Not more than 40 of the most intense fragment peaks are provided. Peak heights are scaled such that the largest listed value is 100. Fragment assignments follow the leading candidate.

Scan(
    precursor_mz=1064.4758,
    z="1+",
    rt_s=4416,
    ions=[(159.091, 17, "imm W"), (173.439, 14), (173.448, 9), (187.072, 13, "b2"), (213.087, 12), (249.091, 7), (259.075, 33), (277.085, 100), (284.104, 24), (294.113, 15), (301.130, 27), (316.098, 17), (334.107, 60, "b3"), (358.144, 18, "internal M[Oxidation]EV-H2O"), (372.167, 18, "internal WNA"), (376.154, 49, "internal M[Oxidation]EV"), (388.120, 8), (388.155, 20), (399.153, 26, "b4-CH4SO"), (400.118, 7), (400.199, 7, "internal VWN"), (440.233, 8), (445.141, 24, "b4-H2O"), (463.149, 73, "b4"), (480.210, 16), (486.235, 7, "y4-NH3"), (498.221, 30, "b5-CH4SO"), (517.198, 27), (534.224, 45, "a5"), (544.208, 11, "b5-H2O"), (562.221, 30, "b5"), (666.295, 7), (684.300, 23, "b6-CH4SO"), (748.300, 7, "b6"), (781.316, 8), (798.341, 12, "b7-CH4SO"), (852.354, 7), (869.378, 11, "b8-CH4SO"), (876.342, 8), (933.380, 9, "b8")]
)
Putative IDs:
1. GEM[Oxidation]EVWNAI 0.99
Formula: C46H69N11O16S
Precursor error: +3.8 ppm
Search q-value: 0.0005
Organism: Homo sapiens
Order not shown by the fragments: G1-E2, N7-A8

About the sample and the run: The sample derives from Homo sapiens. No protease step here; the peptides were measured undigested. Acquisition was done on Orbitrap Fusion.